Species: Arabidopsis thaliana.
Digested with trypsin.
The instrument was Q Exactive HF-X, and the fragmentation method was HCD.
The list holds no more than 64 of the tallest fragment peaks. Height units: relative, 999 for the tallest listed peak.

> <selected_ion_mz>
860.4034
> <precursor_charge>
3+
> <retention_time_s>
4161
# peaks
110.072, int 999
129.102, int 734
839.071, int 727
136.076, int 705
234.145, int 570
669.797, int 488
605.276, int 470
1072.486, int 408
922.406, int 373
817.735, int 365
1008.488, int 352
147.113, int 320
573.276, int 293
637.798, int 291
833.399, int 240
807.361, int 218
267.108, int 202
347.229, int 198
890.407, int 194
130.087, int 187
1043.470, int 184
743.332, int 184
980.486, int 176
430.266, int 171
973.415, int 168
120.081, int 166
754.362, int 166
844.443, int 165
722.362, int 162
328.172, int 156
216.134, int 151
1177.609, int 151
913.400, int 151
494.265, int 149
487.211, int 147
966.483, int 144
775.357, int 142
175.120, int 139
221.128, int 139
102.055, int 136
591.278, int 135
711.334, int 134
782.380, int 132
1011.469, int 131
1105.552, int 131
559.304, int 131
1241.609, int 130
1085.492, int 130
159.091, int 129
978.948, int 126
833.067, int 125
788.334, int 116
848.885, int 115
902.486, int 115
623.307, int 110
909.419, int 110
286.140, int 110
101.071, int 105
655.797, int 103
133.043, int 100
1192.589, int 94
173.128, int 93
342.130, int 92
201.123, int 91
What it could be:
1. RGNPM(ox)SEQGVHEFQTEIEM(ox)LSK	almost certain
Molecular formula: C107H171N31O39S2 | Calculated monoisotopic mass: 2578.1792 Da | Bond coverage: 14 of 21 | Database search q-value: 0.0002
Labelled peaks: 101.071: immonium Q, 102.055: immonium E, 110.072: immonium H, 120.081: immonium F, 129.102: y1-H2O, 130.087: y1-NH3, 147.113: y1, 173.128: internal-LS-CO, 201.123: internal-LS, 216.134: y2-H2O, 234.145: y2, 267.108: internal-HE, 328.172: b3, 347.229: y3, 430.266: y4-CH4SO, 487.211: b9++, 494.265: y4, 605.276: b11++, 623.307: y5, 669.797: b12++, 722.362: y12-CH4SO++, 743.332: b13++, 754.362: y12++, 788.334: b7, 807.361: b14++, 839.071: prec-CH4SO+++, 848.885: b15-H2O++, 902.486: y8-CH4SO, 909.419: b9-CH4SO, 913.400: b16-H2O++, 922.406: b16++, 966.483: y8, 973.415: b9, 978.948: b17++, 1008.488: b10-CH4SO, 1043.470: b18++, 1072.486: b10, 1177.609: y10-CH4SO, 1241.609: y10